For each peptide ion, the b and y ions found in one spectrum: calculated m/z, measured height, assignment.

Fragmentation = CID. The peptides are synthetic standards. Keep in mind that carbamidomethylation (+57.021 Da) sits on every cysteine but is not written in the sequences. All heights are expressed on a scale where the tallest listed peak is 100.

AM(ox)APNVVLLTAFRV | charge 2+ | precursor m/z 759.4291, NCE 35
MZ=219.080|INT=6 b2,
MZ=274.187|INT=13 y2,
MZ=290.117|INT=19 b3,
MZ=410.258|INT=2 y7(2+),
MZ=421.256|INT=32 y3,
MZ=492.293|INT=61 y4,
MZ=501.213|INT=4 b5,
MZ=566.348|INT=3 y10(2+),
MZ=593.341|INT=100 y5,
MZ=600.281|INT=35 b6,
MZ=614.874|INT=31 y11(2+),
MZ=650.393|INT=53 y12(2+),
MZ=699.349|INT=42 b7,
MZ=700.890|INT=63 b13(2+),
MZ=706.425|INT=50 y6,
MZ=723.911|INT=16 y13(2+),
MZ=812.433|INT=33 b8,
MZ=819.509|INT=72 y7,
MZ=918.577|INT=55 y8,
MZ=925.518|INT=62 b9,
MZ=1017.646|INT=10 y9,
MZ=1026.565|INT=32 b10,
MZ=1097.602|INT=18 b11,
MZ=1131.688|INT=4 y10,
MZ=1228.741|INT=87 y11,
MZ=1244.671|INT=19 b12,
MZ=1299.778|INT=34 y12

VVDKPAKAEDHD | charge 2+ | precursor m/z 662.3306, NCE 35
MZ=271.104|INT=11 y2,
MZ=314.171|INT=6 b3,
MZ=386.131|INT=10 y3,
MZ=393.175|INT=1 y7(2+),
MZ=442.266|INT=8 b4,
MZ=505.749|INT=27 y9(2+),
MZ=515.173|INT=13 y4,
MZ=527.282|INT=4 b10(2+),
MZ=539.319|INT=4 b5,
MZ=563.262|INT=30 y10(2+),
MZ=586.210|INT=23 y5,
MZ=595.812|INT=100 b11(2+),
MZ=610.356|INT=4 b6,
MZ=612.796|INT=10 y11(2+),
MZ=714.305|INT=8 y6,
MZ=738.451|INT=10 b7,
MZ=785.342|INT=4 y7,
MZ=882.395|INT=89 y8,
MZ=938.531|INT=18 b9,
MZ=1010.490|INT=8 y9,
MZ=1053.557|INT=48 b10,
MZ=1125.517|INT=8 y10

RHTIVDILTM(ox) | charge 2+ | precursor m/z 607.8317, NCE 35
MZ=267.101|INT=73 y2,
MZ=294.167|INT=7 b2,
MZ=361.701|INT=18 b6(2+),
MZ=380.185|INT=42 y3,
MZ=395.215|INT=7 b3,
MZ=418.243|INT=11 b7(2+),
MZ=474.785|INT=29 b8(2+),
MZ=493.269|INT=20 y4,
MZ=508.299|INT=29 b4,
MZ=525.309|INT=56 b9(2+),
MZ=529.781|INT=4 y9(2+),
MZ=707.364|INT=13 y6,
MZ=722.394|INT=27 b6,
MZ=820.448|INT=4 y7,
MZ=835.478|INT=69 b7,
MZ=921.496|INT=9 y8,
MZ=948.562|INT=100 b8,
MZ=1049.610|INT=53 b9

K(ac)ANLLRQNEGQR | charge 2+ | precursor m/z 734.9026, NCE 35
MZ=242.150|INT=6 b2,
MZ=303.178|INT=2 y2,
MZ=356.193|INT=22 b3,
MZ=360.199|INT=53 y3,
MZ=444.226|INT=3 y7(2+),
MZ=469.277|INT=17 b4,
MZ=489.242|INT=15 y4,
MZ=500.768|INT=2 y8(2+),
MZ=555.307|INT=3 b9(2+),
MZ=557.310|INT=6 y9(2+),
MZ=582.361|INT=7 b5,
MZ=583.817|INT=4 b10(2+),
MZ=603.284|INT=14 y5,
MZ=614.331|INT=8 y10(2+),
MZ=647.847|INT=6 b11(2+),
MZ=649.850|INT=5 y11(2+),
MZ=738.462|INT=6 b6,
MZ=866.521|INT=10 b7,
MZ=887.444|INT=1 y7,
MZ=980.564|INT=17 b8,
MZ=1000.528|INT=1 y8,
MZ=1109.606|INT=100 b9,
MZ=1166.628|INT=14 b10,
MZ=1294.686|INT=43 b11

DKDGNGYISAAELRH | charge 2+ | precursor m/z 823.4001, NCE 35
MZ=312.178|INT=5 y2,
MZ=359.156|INT=11 b3,
MZ=375.656|INT=3 b7(2+),
MZ=416.178|INT=2 b4,
MZ=425.262|INT=33 y3,
MZ=475.714|INT=3 b9(2+),
MZ=530.221|INT=11 b5,
MZ=546.751|INT=4 b11(2+),
MZ=554.305|INT=20 y4,
MZ=558.793|INT=2 y10(2+),
MZ=587.242|INT=7 b6,
MZ=611.273|INT=6 b12(2+),
MZ=615.815|INT=5 y11(2+),
MZ=625.342|INT=26 y5,
MZ=644.326|INT=18 y12(2+),
MZ=667.815|INT=5 b13(2+),
MZ=696.379|INT=26 y6,
MZ=701.839|INT=16 y13(2+),
MZ=745.865|INT=79 b14(2+),
MZ=750.305|INT=15 b7,
MZ=765.887|INT=100 y14(2+),
MZ=783.411|INT=97 y7,
MZ=863.389|INT=18 b8,
MZ=896.495|INT=68 y8,
MZ=950.421|INT=9 b9,
MZ=1021.458|INT=9 b10,
MZ=1059.558|INT=13 y9,
MZ=1092.496|INT=8 b11,
MZ=1116.580|INT=32 y10,
MZ=1221.538|INT=18 b12,
MZ=1230.623|INT=11 y11,
MZ=1287.644|INT=41 y12,
MZ=1334.622|INT=6 b13,
MZ=1402.671|INT=12 y13,
MZ=1490.723|INT=25 b14

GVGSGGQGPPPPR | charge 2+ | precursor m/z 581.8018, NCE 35
MZ=175.119|INT=2 y1,
MZ=214.119|INT=1 b3,
MZ=272.172|INT=9 y2,
MZ=301.151|INT=5 b4,
MZ=358.172|INT=3 b5,
MZ=369.224|INT=42 y3,
MZ=415.194|INT=1 b6,
MZ=431.730|INT=4 y9(2+),
MZ=466.277|INT=34 y4,
MZ=475.246|INT=12 y10(2+),
MZ=503.757|INT=86 y11(2+),
MZ=543.252|INT=10 b7,
MZ=553.291|INT=5 y12(2+),
MZ=563.330|INT=100 y5,
MZ=600.274|INT=9 b8,
MZ=620.352|INT=82 y6,
MZ=697.326|INT=7 b9,
MZ=748.410|INT=11 y7,
MZ=794.379|INT=11 b10,
MZ=805.432|INT=14 y8,
MZ=862.453|INT=24 y9,
MZ=891.432|INT=3 b11,
MZ=949.485|INT=4 y10,
MZ=988.485|INT=3 b12,
MZ=1006.506|INT=12 y11

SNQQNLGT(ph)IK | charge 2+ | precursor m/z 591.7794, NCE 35
MZ=202.082|INT=10 b2,
MZ=260.197|INT=20 y2,
MZ=306.162|INT=1 y5(2+),
MZ=330.141|INT=14 b3,
MZ=363.183|INT=3 y6(2+),
MZ=427.213|INT=12 y7(2+),
MZ=441.211|INT=46 y3,
MZ=458.199|INT=23 b4,
MZ=491.242|INT=94 y8(2+),
MZ=498.232|INT=100 y4,
MZ=548.263|INT=72 y9(2+),
MZ=572.242|INT=18 b5,
MZ=611.316|INT=28 y5,
MZ=685.326|INT=32 b6,
MZ=725.359|INT=81 y6,
MZ=742.348|INT=15 b7,
MZ=853.418|INT=10 y7,
MZ=923.362|INT=4 b8,
MZ=981.477|INT=8 y8,
MZ=1036.446|INT=36 b9

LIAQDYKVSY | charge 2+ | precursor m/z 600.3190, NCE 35
MZ=182.081|INT=5 y1,
MZ=227.175|INT=12 b2,
MZ=269.113|INT=14 y2,
MZ=298.213|INT=7 b3,
MZ=330.174|INT=1 y5(2+),
MZ=368.182|INT=5 y3,
MZ=387.687|INT=3 y6(2+),
MZ=416.732|INT=3 b7(2+),
MZ=426.271|INT=5 b4,
MZ=451.716|INT=5 y7(2+),
MZ=466.266|INT=5 b8(2+),
MZ=487.235|INT=21 y8(2+),
MZ=496.277|INT=12 y4,
MZ=509.782|INT=12 b9(2+),
MZ=541.298|INT=13 b5,
MZ=543.777|INT=100 y9(2+),
MZ=659.340|INT=12 y5,
MZ=704.361|INT=9 b6,
MZ=774.367|INT=17 y6,
MZ=832.456|INT=7 b7,
MZ=902.425|INT=12 y7,
MZ=931.525|INT=26 b8,
MZ=973.463|INT=55 y8,
MZ=1018.557|INT=20 b9,
MZ=1086.547|INT=4 y9

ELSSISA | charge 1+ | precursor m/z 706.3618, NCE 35
MZ=243.134|INT=2 b2,
MZ=290.171|INT=1 y3,
MZ=330.166|INT=6 b3,
MZ=377.203|INT=2 y4,
MZ=417.198|INT=12 b4,
MZ=464.235|INT=6 y5,
MZ=530.282|INT=100 b5,
MZ=617.314|INT=28 b6

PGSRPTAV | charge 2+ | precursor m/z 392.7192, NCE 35
MZ=118.086|INT=7 y1,
MZ=155.081|INT=12 b2,
MZ=189.123|INT=10 y2,
MZ=199.611|INT=3 b4(2+),
MZ=242.114|INT=5 b3,
MZ=272.166|INT=1 y5(2+),
MZ=290.171|INT=6 y3,
MZ=298.661|INT=14 b6(2+),
MZ=315.682|INT=4 y6(2+),
MZ=334.180|INT=100 b7(2+),
MZ=344.193|INT=18 y7(2+),
MZ=387.224|INT=22 y4,
MZ=398.215|INT=8 b4,
MZ=495.267|INT=2 b5,
MZ=543.325|INT=8 y5,
MZ=596.315|INT=14 b6,
MZ=630.357|INT=31 y6,
MZ=667.352|INT=50 b7,
MZ=687.378|INT=62 y7

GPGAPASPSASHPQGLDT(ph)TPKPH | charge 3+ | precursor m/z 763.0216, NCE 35
MZ=253.130|INT=4 y2,
MZ=283.140|INT=25 b4,
MZ=290.166|INT=1 y5(2+),
MZ=380.193|INT=2 b5,
MZ=381.224|INT=1 y3,
MZ=451.230|INT=3 b6,
MZ=478.277|INT=9 y4,
MZ=494.729|INT=2 y8(2+),
MZ=509.241|INT=1 b12(2+),
MZ=538.262|INT=7 b7,
MZ=579.325|INT=6 y5,
MZ=587.269|INT=4 y10(2+),
MZ=621.797|INT=3 b14(2+),
MZ=635.315|INT=2 b8,
MZ=635.795|INT=14 y11(2+),
MZ=650.307|INT=3 b15(2+),
MZ=706.849|INT=4 b16(2+),
MZ=722.347|INT=5 b9,
MZ=747.840|INT=5 y13(2+),
MZ=783.359|INT=1 y14(2+),
MZ=826.875|INT=8 y15(2+),
MZ=875.366|INT=15 y7,
MZ=880.416|INT=1 b11,
MZ=905.394|INT=3 b19(2+),
MZ=918.917|INT=9 y17(2+),
MZ=954.436|INT=58 y18(2+),
MZ=1002.962|INT=100 y19(2+),
MZ=1017.475|INT=12 b12,
MZ=1038.481|INT=1 y20(2+),
MZ=1045.471|INT=3 y9,
MZ=1066.992|INT=8 y21(2+),
MZ=1173.530|INT=2 y10,
MZ=1270.583|INT=3 y11,
MZ=1299.608|INT=1 b15

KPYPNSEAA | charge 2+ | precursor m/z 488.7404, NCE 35
MZ=161.092|INT=13 y2,
MZ=226.155|INT=19 b2,
MZ=290.135|INT=1 y3,
MZ=344.177|INT=2 b6(2+),
MZ=377.167|INT=3 y4,
MZ=389.218|INT=18 b3,
MZ=408.698|INT=11 b7(2+),
MZ=444.217|INT=100 b8(2+),
MZ=588.262|INT=20 y6,
MZ=600.314|INT=4 b5,
MZ=687.346|INT=5 b6,
MZ=751.326|INT=23 y7,
MZ=816.389|INT=48 b7,
MZ=887.426|INT=17 b8

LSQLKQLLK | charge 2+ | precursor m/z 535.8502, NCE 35
MZ=201.123|INT=5 b2,
MZ=260.197|INT=12 y2,
MZ=329.182|INT=16 b3,
MZ=371.763|INT=1 y6(2+),
MZ=373.281|INT=9 y3,
MZ=406.255|INT=3 b7(2+),
MZ=435.792|INT=20 y7(2+),
MZ=442.266|INT=14 b4,
MZ=462.797|INT=3 b8(2+),
MZ=479.308|INT=100 y8(2+),
MZ=501.340|INT=27 y4,
MZ=570.361|INT=5 b5,
MZ=629.434|INT=41 y5,
MZ=698.420|INT=11 b6,
MZ=742.519|INT=40 y6,
MZ=811.504|INT=26 b7,
MZ=870.577|INT=14 y7,
MZ=924.588|INT=46 b8,
MZ=957.609|INT=3 y8